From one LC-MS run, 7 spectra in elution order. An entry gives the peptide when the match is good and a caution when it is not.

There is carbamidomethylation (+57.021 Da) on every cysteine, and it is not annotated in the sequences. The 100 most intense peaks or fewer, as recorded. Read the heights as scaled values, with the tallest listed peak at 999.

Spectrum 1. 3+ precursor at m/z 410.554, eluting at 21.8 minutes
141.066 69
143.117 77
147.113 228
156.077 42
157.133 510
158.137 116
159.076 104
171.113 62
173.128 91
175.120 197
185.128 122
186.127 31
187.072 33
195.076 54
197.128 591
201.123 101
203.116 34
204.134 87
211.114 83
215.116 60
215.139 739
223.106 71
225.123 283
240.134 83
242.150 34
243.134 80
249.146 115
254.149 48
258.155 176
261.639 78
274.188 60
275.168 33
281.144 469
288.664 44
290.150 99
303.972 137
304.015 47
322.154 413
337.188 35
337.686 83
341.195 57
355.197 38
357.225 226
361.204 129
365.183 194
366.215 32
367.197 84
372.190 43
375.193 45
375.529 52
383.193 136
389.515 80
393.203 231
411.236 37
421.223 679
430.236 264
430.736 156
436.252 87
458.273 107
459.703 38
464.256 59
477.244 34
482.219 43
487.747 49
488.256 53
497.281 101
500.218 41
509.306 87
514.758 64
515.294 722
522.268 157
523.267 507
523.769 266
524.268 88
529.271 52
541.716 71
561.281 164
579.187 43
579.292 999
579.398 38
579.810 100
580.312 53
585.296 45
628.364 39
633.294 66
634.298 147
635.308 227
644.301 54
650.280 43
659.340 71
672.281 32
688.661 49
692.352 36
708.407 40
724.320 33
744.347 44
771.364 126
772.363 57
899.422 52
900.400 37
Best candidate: ALADEREAVQK
ID confidence: tentative, 60%
What each peak is: 147.113 -> y1, 157.133 -> a2, 158.137 -> a2 iso1, 185.128 -> b2, 275.168 -> y2, 430.236 -> y7(2+), 430.736 -> y7(2+) iso1, 482.219 -> b5-H2O, 487.747 -> y8(2+), 514.758 -> y9-NH3(2+), 523.267 -> y9(2+), 523.769 -> y9(2+) iso1, 524.268 -> y9(2+) iso2, 579.810 -> y10(2+), 580.312 -> y10(2+) iso1

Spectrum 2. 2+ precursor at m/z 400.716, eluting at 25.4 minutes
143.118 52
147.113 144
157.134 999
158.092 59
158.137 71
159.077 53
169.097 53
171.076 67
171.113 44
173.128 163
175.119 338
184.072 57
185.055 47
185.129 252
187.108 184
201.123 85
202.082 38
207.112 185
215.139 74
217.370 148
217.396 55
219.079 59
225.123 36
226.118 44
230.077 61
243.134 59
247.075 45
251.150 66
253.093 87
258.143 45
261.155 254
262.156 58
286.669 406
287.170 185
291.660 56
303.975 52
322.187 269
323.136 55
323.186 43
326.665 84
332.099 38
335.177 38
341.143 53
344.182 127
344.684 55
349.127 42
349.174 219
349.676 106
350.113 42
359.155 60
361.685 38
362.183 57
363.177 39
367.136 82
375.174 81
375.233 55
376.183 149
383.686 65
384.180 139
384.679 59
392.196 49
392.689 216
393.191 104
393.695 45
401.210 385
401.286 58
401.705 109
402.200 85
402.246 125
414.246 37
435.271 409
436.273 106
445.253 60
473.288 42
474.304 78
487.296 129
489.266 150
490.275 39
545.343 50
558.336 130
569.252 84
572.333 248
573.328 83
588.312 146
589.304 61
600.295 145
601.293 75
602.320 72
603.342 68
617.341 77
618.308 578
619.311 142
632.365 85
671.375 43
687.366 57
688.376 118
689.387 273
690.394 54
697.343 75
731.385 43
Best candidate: no peptide assigned

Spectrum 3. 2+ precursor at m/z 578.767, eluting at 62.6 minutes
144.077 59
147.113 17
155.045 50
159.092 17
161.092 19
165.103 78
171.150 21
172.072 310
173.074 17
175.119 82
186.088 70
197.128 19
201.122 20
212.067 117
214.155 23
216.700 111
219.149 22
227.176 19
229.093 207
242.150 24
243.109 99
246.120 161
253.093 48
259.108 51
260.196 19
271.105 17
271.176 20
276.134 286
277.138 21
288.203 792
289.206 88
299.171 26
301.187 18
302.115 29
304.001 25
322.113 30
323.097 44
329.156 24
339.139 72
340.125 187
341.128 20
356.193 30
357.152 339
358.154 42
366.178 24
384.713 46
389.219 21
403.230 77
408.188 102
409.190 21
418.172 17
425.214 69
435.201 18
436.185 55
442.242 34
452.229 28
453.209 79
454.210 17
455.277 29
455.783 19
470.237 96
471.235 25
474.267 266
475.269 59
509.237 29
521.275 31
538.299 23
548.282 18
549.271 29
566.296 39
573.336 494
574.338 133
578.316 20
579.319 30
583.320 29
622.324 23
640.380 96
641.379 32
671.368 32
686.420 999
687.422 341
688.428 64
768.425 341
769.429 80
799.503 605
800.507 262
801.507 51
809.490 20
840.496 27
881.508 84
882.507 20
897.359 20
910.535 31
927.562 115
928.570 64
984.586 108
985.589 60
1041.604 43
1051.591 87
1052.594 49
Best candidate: unknown
Part of the spectrum fits: NGGQILVADLR, 2+, precursor 578.33. Ions: 172.072 -> b2, 175.119 -> y1, 229.093 -> b3, 288.203 -> y2, 357.152 -> b4, 403.230 -> y3, 470.237 -> b5, 474.267 -> y4, 573.336 -> y5, 583.320 -> b6, 686.420 -> y6, 799.503 -> y7, 927.562 -> y8, 984.586 -> y9, 1041.604 -> y10

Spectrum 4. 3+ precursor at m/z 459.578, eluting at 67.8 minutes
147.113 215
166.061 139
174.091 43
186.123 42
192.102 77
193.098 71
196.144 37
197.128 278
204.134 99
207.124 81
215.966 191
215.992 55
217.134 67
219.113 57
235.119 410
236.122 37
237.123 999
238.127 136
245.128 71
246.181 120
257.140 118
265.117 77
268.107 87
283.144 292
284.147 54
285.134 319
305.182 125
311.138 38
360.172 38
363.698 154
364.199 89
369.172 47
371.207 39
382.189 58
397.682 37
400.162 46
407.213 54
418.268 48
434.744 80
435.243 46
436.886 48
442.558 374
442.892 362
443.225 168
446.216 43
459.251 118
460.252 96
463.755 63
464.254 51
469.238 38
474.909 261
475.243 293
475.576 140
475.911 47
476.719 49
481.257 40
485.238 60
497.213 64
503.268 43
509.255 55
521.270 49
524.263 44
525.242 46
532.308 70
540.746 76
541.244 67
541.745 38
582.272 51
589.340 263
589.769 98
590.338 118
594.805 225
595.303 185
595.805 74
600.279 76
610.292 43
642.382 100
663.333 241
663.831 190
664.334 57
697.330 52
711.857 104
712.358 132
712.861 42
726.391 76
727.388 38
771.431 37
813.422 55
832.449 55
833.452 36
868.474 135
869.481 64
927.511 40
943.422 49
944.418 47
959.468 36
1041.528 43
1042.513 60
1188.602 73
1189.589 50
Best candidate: no confident match

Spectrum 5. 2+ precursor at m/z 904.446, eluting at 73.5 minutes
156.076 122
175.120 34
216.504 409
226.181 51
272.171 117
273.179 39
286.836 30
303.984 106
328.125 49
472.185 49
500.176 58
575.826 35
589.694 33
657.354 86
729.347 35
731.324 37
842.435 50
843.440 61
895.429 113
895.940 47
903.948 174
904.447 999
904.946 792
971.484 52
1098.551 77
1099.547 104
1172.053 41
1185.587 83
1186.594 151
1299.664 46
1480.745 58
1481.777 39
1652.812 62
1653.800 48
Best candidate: DIAEARPELSLLGDGDH
ID confidence: tentative, 60%
What each peak is: 156.076 -> y1, 328.125 -> y3, 500.176 -> y5, 904.447 -> parent(2+), 904.946 -> parent(2+) iso1, 1652.812 -> b16

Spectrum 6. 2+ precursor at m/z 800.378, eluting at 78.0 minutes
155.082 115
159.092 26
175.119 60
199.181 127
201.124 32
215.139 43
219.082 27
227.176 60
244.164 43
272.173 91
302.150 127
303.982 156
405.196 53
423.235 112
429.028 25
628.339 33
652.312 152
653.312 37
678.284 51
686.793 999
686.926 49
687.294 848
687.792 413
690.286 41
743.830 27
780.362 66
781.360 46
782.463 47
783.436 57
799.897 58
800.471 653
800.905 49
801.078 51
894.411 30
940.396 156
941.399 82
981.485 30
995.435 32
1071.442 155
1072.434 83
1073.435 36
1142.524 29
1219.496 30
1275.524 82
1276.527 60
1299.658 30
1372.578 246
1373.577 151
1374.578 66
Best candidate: none found
Part of the spectrum fits: IIPGFMCQGGDFTR, 2+, precursor 799.87. Ions: 175.119 -> y1, 227.176 -> b2, 423.235 -> y3, 780.362 -> y7, 940.396 -> y8, 1275.524 -> y11, 1372.578 -> y12

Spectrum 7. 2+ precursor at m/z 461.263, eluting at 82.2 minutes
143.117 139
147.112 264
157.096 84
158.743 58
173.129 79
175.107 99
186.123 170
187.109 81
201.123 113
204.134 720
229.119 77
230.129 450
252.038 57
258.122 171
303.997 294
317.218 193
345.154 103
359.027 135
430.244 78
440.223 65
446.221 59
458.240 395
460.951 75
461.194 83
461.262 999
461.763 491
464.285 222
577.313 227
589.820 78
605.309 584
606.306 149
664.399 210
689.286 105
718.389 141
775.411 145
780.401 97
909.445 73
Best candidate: no confident match

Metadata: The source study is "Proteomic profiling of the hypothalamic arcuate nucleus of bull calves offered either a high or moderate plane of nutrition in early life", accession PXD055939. This sample is of Bos taurus origin. The sample: material: hypothalamic arcuate nucleus. The proteins underwent trypsin digestion. Recorded with HCD fragmentation (instrument: Q Exactive HF).